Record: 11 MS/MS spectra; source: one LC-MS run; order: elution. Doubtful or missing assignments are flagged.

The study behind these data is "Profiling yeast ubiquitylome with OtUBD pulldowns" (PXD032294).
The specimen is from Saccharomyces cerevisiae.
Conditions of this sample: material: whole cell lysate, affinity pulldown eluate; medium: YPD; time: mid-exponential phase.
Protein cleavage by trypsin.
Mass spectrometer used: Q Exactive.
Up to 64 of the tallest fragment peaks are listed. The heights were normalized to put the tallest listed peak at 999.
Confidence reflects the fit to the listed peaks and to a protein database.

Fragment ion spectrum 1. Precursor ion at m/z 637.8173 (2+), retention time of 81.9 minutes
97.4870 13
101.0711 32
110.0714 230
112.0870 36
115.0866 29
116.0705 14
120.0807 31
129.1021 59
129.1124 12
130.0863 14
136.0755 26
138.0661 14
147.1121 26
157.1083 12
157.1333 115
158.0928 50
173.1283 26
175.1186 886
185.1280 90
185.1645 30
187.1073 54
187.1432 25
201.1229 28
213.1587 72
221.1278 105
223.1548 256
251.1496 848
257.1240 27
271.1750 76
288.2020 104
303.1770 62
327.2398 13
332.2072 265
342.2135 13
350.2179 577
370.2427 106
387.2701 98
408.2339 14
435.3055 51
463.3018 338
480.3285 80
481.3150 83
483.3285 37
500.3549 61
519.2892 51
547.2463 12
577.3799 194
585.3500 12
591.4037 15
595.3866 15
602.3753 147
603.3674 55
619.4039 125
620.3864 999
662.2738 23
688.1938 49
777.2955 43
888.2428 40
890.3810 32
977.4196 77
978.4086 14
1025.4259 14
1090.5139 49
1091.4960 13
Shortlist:
1. AILSLDDEDQR: 99%
Theoretical neutral mass: 1273.6150 Da; Specificity: one end was not made by the enzyme
Fragment ions:
mz,ion
101.0711,Q immonium
112.0870,R-NH3 immonium
129.1124,R immonium
157.1083,y1-H2O
157.1333,a2
158.0928,y1-NH3
175.1186,y1
185.1280,b2
303.1770,y2
547.2463,y4
662.2738,y5
777.2955,y6
890.3810,y7
977.4196,y8

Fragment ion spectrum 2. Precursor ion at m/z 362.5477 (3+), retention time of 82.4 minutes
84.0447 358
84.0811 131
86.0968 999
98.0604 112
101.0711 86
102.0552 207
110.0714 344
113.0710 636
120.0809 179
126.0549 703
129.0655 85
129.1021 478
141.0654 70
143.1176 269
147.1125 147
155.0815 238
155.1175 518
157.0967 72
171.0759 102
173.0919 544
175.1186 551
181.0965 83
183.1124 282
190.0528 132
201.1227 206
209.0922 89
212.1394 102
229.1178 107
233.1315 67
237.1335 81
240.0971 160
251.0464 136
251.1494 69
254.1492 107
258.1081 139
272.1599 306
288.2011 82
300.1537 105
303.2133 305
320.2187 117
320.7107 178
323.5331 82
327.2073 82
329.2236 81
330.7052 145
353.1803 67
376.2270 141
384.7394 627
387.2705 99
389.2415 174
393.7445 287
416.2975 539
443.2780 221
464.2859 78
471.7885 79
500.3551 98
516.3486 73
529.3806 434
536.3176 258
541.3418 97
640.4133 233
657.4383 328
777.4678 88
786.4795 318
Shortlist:
1. QQ(+0.98)LDALKLR: 70%
2. Q(+0.98)QLDALKLR: 30%
Fragment ions (first sequence):
mz,ion
84.0447,Q-NH3 immonium
84.0811,K-NH3 immonium
86.0968,L/I immonium
101.0711,a1
175.1186,y1
240.0971,b2-H2O
258.1081,b2
288.2011,y2
300.1537,internal LDA
353.1803,b3-H2O
416.2975,y3
529.3806,y4

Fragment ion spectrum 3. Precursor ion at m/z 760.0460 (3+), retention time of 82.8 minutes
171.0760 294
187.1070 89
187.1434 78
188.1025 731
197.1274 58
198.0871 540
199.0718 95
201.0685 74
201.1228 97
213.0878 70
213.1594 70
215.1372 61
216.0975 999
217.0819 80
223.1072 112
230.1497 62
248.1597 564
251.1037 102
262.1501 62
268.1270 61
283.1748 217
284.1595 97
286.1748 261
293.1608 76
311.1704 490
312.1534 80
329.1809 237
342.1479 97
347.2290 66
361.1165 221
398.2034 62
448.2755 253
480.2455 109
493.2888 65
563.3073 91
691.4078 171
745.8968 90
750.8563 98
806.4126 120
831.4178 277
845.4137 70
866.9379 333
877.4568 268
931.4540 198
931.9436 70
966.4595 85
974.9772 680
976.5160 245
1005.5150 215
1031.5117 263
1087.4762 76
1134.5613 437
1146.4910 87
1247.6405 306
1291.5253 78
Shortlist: no reliable match

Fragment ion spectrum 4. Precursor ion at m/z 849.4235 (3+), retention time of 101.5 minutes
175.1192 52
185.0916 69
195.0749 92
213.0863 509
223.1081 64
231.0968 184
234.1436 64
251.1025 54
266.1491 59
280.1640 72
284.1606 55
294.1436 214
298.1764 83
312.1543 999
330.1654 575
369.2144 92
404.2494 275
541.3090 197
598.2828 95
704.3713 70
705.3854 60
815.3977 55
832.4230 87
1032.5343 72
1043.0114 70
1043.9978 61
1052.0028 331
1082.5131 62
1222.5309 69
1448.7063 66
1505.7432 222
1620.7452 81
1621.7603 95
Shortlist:
1. ETVIPSLANN(+0.98)GNNSTSIQYHGISK isolated at M+1: 80%
2. ETVIPSLAN(+0.98)NGNNSTSIQYHGISK isolated at M+1: 5%
Fragment ions (first sequence):
mz,ion
185.0916,internal PS
213.0863,b2-H2O
231.0968,b2
234.1436,y2
280.1640,internal IPS-H2O
298.1764,internal IPS
312.1543,b3-H2O
330.1654,b3
369.2144,internal PSLA
404.2494,y4
541.3090,y5
598.2828,internal PSLANN(+0.98)
704.3713,y6
815.3977,y7-NH3
832.4230,y7
1032.5343,y9
1043.0114,y20-H2O 2+
1052.0028,y20 2+
1448.7063,y13
1505.7432,y14
1620.7452,y15
1621.7603,y15 isotope

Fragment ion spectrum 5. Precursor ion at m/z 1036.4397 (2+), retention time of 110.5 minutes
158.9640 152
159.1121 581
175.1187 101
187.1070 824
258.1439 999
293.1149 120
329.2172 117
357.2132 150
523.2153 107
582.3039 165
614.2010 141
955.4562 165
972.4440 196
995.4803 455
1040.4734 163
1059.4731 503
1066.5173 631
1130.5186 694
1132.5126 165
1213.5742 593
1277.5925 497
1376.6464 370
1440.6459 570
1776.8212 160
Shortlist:
1. DSQGNEYFASSSSEFLM(+15.99)R isolated at M+1: 90%
Theoretical neutral mass: 2069.8636 Da
Fragment ions:
mz,ion
175.1187,y1
582.3039,y4
614.2010,b6-NH3
972.4440,y8
995.4803,y9-CH4SO
1059.4731,y9
1066.5173,y10-CH4SO
1130.5186,y10
1277.5925,y11
1376.6464,y12-CH4SO
1440.6459,y12

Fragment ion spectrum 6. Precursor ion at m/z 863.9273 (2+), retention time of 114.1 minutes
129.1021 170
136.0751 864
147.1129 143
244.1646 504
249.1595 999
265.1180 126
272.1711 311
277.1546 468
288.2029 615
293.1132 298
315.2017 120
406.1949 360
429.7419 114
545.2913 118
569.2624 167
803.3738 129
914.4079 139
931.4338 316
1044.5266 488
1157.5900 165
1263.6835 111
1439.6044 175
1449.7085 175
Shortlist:
1. YIEYLLQEETEAPK isolated at M+1: 90%
Theoretical neutral mass: 1724.8509 Da
Fragment ions:
mz,ion
129.1021,y1-H2O
136.0751,Y immonium
147.1129,y1
244.1646,y2
249.1595,a2
265.1180,internal EY-CO
277.1546,b2
293.1132,internal EY
315.2017,y3
406.1949,b3
545.2913,y5
569.2624,b4
803.3738,y7
914.4079,y8-NH3
931.4338,y8
1044.5266,y9
1157.5900,y10
1449.7085,y12

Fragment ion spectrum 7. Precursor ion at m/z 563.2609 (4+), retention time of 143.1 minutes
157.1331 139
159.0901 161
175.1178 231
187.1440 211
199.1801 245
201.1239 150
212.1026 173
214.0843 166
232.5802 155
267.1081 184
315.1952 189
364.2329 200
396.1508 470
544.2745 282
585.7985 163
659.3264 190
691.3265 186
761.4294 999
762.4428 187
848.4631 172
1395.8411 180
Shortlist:
1. EHEPC(+45.99)IIFM(+15.99)DEVDAIGGRR isolated at M+1: 90%
Theoretical neutral mass: 2248.0075 Da
Fragment ions:
mz,ion
175.1178,y1
267.1081,b2
315.1952,y6 2+
396.1508,b3
544.2745,y10 2+
659.3264,y12-CH4SO 2+
691.3265,y12 2+

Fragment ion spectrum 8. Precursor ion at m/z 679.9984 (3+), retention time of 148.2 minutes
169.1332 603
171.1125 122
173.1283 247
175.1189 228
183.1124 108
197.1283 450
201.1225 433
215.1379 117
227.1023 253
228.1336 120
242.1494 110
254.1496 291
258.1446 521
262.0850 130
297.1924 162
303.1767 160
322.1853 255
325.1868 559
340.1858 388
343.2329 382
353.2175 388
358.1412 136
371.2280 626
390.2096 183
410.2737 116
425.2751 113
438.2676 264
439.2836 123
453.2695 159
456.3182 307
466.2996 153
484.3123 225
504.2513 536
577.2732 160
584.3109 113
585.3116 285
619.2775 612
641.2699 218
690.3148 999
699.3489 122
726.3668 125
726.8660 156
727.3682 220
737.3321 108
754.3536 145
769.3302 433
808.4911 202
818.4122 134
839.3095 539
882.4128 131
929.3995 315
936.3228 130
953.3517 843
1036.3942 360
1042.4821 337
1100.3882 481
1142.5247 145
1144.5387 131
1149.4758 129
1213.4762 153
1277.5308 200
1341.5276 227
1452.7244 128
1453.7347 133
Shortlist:
1. DYLLHDGDIIQLGM(+15.99)DFR isolated at M+1: 90%
Theoretical neutral mass: 2035.9673 Da
Fragment ions:
mz,ion
175.1189,y1
322.1853,y2
577.2732,y5-CH4SO
641.2699,y5
727.3682,b13 2+
737.3321,y6-NH3
754.3536,y6
818.4122,y7-CH4SO
882.4128,y7
929.3995,b8
1042.4821,b9
1453.7347,b13

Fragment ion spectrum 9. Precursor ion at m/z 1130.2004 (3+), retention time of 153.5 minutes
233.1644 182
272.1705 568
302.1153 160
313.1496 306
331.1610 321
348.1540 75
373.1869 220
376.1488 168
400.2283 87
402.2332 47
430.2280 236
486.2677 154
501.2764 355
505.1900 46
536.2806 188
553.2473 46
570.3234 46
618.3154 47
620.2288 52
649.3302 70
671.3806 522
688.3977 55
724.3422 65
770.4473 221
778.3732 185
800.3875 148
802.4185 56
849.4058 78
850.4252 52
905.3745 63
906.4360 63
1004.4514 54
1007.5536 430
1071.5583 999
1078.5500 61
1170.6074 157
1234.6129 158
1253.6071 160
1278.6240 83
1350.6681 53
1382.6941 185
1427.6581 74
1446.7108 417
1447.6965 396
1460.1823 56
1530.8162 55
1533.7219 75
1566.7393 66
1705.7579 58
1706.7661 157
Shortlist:
1. TTQVPQFLYEAGFGAEDSPDYPGM(+15.99)VGITQPR isolated at M+1: 85%
Theoretical neutral mass: 3386.5765 Da
Fragment ions:
mz,ion
272.1705,y2
302.1153,internal PGM(+15.99)
313.1496,b3-H2O
331.1610,b3
373.1869,internal PQF
376.1488,internal PDY
400.2283,y3
402.2332,a4
430.2280,b4
486.2677,internal PQFL
501.2764,y4
536.2806,y10 2+
649.3302,internal PQFLY
671.3806,y6
770.4473,y7
778.3732,internal PQFLYE
1007.5536,y10-CH4SO
1071.5583,y10
1078.5500,b9
1234.6129,y11
1278.6240,b11
1382.6941,y13-CH4SO
1446.7108,y13
1533.7219,y14

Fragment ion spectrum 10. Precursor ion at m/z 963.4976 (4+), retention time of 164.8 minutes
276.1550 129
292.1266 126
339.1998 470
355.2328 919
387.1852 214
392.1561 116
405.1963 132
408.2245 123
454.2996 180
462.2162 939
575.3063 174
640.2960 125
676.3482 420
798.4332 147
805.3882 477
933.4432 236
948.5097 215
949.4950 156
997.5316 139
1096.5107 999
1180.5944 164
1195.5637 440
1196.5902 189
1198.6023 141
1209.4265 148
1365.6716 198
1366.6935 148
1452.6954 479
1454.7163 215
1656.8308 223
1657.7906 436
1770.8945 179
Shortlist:
1. LQLVTGGEAQNSVEDLSPQILGFSGLVYQETIGEEK isolated at M+2: 90%
Theoretical neutral mass: 3847.9367 Da
Fragment ions:
mz,ion
276.1550,y2
292.1266,internal YQ
339.1998,internal PQI
355.2328,b3
387.1852,y3-H2O
405.1963,y3
454.2996,b4
462.2162,y4
575.3063,y5
676.3482,y6
798.4332,b8
805.3882,y7
933.4432,y8
997.5316,b10
1096.5107,y9
1180.5944,b12-H2O
1195.5637,y10
1198.6023,b12
1365.6716,y12
1452.6954,y13
1656.8308,y15

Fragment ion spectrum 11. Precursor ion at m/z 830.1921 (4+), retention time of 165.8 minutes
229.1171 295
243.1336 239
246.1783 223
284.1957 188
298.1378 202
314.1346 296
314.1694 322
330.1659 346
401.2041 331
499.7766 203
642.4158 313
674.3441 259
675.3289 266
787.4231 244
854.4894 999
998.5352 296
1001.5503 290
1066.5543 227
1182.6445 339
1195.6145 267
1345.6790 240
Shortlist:
1. TVEALVESVSAVIAHNEYFQKFPDSPLVVK isolated at M+1: 55%
Fragment ions:
mz,ion
229.1171,internal VE
246.1783,y2
284.1957,internal ALV
314.1694,internal EAL
330.1659,b3
401.2041,b4
642.4158,y6
854.4894,y8
1001.5503,y9
1066.5543,y18 2+